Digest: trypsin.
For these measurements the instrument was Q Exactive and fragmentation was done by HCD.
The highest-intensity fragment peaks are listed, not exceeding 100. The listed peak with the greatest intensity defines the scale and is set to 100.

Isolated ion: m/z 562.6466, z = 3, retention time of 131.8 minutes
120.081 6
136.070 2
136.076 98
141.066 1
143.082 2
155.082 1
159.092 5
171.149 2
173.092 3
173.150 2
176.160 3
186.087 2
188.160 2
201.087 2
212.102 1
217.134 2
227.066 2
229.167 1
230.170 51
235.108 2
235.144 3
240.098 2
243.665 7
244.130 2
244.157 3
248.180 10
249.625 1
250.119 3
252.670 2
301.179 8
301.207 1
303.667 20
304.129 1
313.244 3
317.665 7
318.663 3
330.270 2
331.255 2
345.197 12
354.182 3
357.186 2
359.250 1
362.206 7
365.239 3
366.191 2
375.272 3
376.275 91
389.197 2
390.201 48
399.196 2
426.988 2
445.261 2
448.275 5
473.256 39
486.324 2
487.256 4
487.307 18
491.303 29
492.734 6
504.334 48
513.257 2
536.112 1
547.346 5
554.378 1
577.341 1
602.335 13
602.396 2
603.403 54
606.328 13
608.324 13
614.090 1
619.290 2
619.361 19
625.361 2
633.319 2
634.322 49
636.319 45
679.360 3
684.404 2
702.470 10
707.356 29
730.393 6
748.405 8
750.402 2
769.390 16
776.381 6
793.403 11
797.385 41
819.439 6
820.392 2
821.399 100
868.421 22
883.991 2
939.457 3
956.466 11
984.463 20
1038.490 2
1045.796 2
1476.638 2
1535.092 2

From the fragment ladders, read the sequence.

Charge 3+ and m/z 562.6466 put the neutral mass of the precursor at 1684.918 Da.

Stepping through the y ions from the C-terminus, beginning from water plus a proton (19.018):
y1 376.275: +357.257 = K(+229.16)
y2 504.334: +128.059 = Q
y3 603.403: +99.069 = V
y4 702.470: +99.067 = V
Intact peptide (MH+) less the final y ion: 983.46 = an unassigned stretch

b series, read from the N-terminus, starting from a proton (1.007):
b1 345.197: +344.190 = D with the terminal +229.16
b2 473.256: +128.059 = Q
b3 636.319: +163.063 = Y
b4 707.356: +71.037 = A
b5 821.399: +114.043 = N
b6 984.463: +163.064 = Y

Matched peptide: [+229.1629]-DQYANYVVQK[+229.1629]. Calculated mass: 1684.919 Da.

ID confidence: 99%
Assignments:
b5: 821.40
imm(Y): 136.08
y1: 376.28
y3: 603.40
cleaved tag: 230.17
y2: 504.33
b3: 636.32
b2: 473.26
b4: 707.36
b6: 984.46
y2-NH3: 487.31
a3: 608.32
b1: 345.20
a5: 793.40
a6: 956.47
y4: 702.47
int. YVV: 362.21
a4: 679.36
y2-NH3(2+): 244.16
int. YA: 235.11
b3-NH3: 619.29
y2(2+): 252.67
int. AN: 186.09
y2-H2O: 486.32
a2: 445.26
y1-NH3: 359.25